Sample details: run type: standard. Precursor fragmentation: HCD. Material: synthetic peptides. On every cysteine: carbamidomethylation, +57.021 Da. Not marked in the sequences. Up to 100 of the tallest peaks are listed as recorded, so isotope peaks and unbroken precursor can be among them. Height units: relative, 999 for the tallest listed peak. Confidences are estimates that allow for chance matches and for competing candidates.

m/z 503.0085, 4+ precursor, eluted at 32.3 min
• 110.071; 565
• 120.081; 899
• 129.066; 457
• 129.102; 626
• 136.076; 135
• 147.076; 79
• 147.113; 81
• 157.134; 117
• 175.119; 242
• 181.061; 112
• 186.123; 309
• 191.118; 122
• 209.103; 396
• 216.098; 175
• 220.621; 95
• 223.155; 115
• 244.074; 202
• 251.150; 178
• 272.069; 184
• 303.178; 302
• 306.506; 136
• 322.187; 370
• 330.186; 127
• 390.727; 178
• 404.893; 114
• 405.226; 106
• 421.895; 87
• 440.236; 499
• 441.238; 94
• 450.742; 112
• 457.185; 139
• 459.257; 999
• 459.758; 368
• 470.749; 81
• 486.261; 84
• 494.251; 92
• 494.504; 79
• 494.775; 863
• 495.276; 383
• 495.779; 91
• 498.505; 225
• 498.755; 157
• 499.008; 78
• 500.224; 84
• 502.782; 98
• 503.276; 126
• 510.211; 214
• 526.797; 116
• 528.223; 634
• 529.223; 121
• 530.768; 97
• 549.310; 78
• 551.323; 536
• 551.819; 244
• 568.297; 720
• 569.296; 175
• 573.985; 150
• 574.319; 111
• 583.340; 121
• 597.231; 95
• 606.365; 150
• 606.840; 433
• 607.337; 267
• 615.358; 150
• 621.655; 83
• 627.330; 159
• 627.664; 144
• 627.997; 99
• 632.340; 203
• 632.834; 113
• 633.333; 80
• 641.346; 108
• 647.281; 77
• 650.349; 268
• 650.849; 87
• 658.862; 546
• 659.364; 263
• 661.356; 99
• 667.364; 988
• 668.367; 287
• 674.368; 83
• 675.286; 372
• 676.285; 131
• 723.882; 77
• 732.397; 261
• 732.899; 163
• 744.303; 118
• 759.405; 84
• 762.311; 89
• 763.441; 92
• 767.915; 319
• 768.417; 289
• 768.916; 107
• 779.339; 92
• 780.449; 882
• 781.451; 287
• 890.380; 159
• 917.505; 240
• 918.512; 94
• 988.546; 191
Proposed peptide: ECGKAFSQIAHLVQHQR
Probability: 0.99
Monoisotopic mass: 2008.0061 Da | Matched intensity: 74% | Backbone bonds with an ion: 14 of 16 | Observed mass: 2008.005 Da | Order taken from the database: G3-K4, S7-Q8
Peak identities:
ion	m/z
imm H	110.071
imm F	120.081
y1	175.119
int GK	186.123
int AH	209.103
int SQ	216.098
y3++	220.621
int HL-CO	223.155
int HL	251.150
b2-H2O	272.069
y2	303.178
y7+++	306.506
int IAH	322.187
y8+++	330.186
y6++	390.727
y3	440.236
y3 M+1	441.238
y7-NH3++	450.742
b4-H2O	457.185
y7++	459.257
y7++ M+1	459.758
y16++++	470.749
y8-NH3++	486.261
y8++	494.775
y8++ M+1	495.276
y8++ M+2	495.779
p-H2O++++	498.505
p-NH3++++	498.755
p-NH3++++ M+1	499.008
b5-H2O	528.223
b5-H2O M+1	529.223
y9++	551.323
y9++ M+1	551.819
y4	568.297
y4 M+1	569.296
y15+++	573.985
y15+++ M+1	574.319
y16+++	627.330
y16+++ M+1	627.664
y16+++ M+2	627.997
y11++	658.862
y11++ M+1	659.364
y5	667.364
y5 M+1	668.367
b6-H2O	675.286
b6-H2O M+1	676.285
y12-NH3++	723.882
y12++	732.397
y12++ M+1	732.899
y13-NH3++	759.405
y13++	767.915
y13++ M+1	768.417
y13++ M+2	768.916
y6	780.449
y6 M+1	781.451
b8-H2O	890.380
y7	917.505
y7 M+1	918.512
y8	988.546